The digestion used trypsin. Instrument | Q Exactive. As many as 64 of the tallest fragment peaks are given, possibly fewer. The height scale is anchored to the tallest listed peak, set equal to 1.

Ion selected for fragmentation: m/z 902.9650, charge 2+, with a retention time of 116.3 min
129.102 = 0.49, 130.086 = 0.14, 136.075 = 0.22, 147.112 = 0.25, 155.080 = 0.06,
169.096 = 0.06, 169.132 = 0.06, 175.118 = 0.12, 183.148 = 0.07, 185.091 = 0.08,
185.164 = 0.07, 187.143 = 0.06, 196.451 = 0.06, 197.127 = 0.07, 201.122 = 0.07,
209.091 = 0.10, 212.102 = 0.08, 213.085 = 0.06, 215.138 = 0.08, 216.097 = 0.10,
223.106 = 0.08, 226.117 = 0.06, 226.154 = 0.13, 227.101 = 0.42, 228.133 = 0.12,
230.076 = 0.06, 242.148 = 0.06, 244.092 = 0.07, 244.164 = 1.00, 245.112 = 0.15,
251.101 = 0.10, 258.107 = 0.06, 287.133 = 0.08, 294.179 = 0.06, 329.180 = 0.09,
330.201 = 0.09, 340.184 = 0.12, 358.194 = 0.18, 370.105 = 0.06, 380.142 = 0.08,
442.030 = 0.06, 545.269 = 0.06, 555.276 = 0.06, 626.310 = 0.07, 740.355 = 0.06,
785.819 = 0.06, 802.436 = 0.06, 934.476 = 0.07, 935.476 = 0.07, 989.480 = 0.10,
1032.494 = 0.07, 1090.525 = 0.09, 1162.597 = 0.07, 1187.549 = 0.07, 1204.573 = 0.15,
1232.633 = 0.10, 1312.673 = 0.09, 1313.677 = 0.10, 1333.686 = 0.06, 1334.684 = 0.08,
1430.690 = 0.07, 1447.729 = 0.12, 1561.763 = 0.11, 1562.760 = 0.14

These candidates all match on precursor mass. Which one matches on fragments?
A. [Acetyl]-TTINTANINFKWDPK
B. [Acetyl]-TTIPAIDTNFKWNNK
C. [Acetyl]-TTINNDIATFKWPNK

Answer: A ([Acetyl]-TTINTANINFKWDPK). Ion types: b and y; matched: 10 for A, 4 for B and 5 for C.

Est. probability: 99%
Ions assigned: 244.164 is y2; 129.102 is y1-H2O; 227.101 is b2-H2O; 147.112 is y1; 358.194 is b3; 245.112 is b2; 130.086 is y1-NH3; 1562.760 is b13 M+1; 226.154 is y2-H2O; 340.184 is b3-H2O; 1447.729 is y12; 228.133 is IN internal; 1561.763 is b13; 1232.633 is y10; 216.097 is NT internal; 329.180 is TIN internal; 330.201 is a3; 215.138 is TI internal; 185.091 is DP-CO internal; 1334.684 is y11 M+1; 287.133 is NTA internal; 197.127 is TI-H2O internal; 626.310 is b6-H2O; 935.476 is y7 M+1; 934.476 is y7; 1430.690 is y12-NH3; 187.143 is TI-CO internal; 545.269 is y4; 1333.686 is y11; 740.355 is b7-H2O; 555.276 is b5-H2O; 213.085 is DP internal